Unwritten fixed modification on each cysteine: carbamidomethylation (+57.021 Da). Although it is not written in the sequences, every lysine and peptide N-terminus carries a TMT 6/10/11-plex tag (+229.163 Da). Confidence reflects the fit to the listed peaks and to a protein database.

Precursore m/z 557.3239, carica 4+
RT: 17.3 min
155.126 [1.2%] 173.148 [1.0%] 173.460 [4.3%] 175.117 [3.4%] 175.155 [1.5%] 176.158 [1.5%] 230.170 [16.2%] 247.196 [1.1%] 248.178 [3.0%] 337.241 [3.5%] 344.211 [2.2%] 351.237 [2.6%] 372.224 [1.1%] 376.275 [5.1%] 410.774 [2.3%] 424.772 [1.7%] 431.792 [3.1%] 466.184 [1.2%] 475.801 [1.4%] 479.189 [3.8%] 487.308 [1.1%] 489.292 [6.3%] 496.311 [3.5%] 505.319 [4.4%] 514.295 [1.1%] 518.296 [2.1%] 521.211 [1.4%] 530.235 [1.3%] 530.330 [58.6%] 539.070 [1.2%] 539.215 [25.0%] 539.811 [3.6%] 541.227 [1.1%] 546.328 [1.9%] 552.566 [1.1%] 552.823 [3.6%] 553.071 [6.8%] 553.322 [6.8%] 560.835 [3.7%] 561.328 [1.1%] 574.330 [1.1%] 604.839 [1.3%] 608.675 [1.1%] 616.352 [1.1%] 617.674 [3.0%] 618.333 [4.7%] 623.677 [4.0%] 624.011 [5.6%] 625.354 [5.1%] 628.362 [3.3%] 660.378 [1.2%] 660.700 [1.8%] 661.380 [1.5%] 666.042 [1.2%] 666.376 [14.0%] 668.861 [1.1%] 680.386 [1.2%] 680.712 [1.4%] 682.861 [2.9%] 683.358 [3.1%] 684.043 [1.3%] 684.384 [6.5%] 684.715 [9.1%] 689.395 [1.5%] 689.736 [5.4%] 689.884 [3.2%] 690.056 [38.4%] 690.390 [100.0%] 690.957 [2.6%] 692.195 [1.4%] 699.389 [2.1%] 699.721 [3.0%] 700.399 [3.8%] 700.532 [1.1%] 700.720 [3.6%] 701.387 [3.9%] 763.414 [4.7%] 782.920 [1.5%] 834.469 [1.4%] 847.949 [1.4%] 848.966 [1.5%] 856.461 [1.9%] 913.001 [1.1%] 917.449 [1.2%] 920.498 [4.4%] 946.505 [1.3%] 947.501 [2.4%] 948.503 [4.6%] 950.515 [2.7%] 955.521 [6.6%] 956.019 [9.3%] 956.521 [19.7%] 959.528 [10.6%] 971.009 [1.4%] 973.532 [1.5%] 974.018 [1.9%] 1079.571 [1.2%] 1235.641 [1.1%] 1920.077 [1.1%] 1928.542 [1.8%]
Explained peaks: 376.275 [y1+] | 505.319 [y2+] | 431.792 [y3++] | 496.311 [y4++] | 560.835 [y5++] | 625.354 [y6++] | 689.884 [y7++] | 763.414 [y8++] | 628.362 [y9+++] | 344.211 [b1+] | 351.237 [b2++] | 424.772 [b3++] | 489.292 [b4++] | 618.333 [b6++] | 682.861 [b7++] | 617.674 [b9+++] | 487.308 [y2-H2O+] | 616.352 [y6-H2O++] | 552.823 [precursor-H2O++++] | 553.071 [precursor-NH3++++] | 230.170 [cleaved tag] | 553.322 [precursor-NH3++++ isotope] | 683.358 [b7++ isotope]
Candidate: NKFEEEEKEK (confidence 0.90)
Modified residues: only the fixed ones
Molecular formula: C88[13C]16H168N18[15N]4O30
Precursor mass error: -2.2 ppm
Intensity explained: 19%
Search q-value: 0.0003
Protein: Protein XAP5 CIRCADIAN TIMEKEEPER (XCT, Q8H110)
Protein positions: 85-94
Organism: Arabidopsis thaliana
Measured neutral mass: 2225.266 Da

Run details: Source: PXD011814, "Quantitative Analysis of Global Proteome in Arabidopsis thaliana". The sample material stems from Arabidopsis thaliana. Quantitative proteomics of Arabidopsis thaliana seedlings comparing the gr1 mutant with wild type. Samples were TMT 6-plex labelled, pooled and fractionated by high pH reverse-phase HPLC, so each run is one fraction of the mixed sample. Sample conditions: material: seedling. The digest was prepared with trypsin. The measurements used Q Exactive as the mass spectrometer and HCD for fragmentation.